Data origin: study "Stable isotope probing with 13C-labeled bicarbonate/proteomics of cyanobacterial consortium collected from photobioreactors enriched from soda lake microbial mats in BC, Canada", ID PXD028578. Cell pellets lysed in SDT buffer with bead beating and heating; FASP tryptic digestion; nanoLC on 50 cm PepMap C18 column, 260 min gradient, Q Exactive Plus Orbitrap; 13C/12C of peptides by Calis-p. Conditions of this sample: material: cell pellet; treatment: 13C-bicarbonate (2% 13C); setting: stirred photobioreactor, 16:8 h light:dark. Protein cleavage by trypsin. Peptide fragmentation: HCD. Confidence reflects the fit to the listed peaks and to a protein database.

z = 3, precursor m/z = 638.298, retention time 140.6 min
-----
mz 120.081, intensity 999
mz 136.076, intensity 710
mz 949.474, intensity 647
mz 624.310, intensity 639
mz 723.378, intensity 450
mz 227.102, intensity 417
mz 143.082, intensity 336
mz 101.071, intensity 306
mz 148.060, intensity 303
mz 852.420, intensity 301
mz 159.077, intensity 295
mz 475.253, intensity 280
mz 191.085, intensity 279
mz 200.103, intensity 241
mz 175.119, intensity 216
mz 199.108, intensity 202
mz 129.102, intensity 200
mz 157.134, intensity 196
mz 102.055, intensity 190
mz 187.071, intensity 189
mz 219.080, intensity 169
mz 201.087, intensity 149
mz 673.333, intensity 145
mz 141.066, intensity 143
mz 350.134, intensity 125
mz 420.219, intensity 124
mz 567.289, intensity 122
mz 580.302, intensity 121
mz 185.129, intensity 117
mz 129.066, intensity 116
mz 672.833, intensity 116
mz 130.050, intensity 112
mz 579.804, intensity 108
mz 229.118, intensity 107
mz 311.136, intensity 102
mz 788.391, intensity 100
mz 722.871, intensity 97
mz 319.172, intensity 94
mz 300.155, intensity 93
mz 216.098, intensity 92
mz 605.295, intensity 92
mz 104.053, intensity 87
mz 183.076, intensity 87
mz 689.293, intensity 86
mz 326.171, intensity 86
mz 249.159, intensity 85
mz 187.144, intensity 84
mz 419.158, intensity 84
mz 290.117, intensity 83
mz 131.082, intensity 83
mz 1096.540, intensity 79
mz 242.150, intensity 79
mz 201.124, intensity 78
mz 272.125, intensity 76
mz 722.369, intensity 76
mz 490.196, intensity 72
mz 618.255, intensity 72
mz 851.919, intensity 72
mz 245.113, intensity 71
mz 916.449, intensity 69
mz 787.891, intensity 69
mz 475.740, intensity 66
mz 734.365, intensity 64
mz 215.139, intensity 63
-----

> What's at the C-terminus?
Arginine, R.

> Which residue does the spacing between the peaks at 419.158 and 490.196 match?
The spacing of 71.038 matches alanine (A), whose residue mass is 71.037.

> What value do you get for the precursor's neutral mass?
The calculation (m/z − 1.00728) × 3 returns 1911.872 Da.

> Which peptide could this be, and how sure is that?
SMAEAQAQFPEVGFTGSR (prob. 99%)

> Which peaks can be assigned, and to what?
101.071 (imm(Q)) | 102.055 (imm(E)) | 104.053 (imm(M)) | 120.081 (imm(F)) | 175.119 (y1) | 191.085 (a2) | 219.080 (b2) | 272.125 (internal AEA) | 290.117 (b3) | 319.172 (y3) | 326.171 (internal PEV) | 419.158 (b4) | 420.219 (y4) | 490.196 (b5) | 567.289 (y5) | 618.255 (b6) | 624.310 (y6) | 689.293 (b7) | 723.378 (y7) | 852.420 (y8) | 949.474 (y9) | 1096.540 (y10)

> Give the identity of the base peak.
m/z 120.081, ion imm(F), the immonium ion of phenylalanine.

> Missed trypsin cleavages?
The peptide contains none.

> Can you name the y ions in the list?
y1, y3, y4, y5, y6, y7, y8, y9 and y10.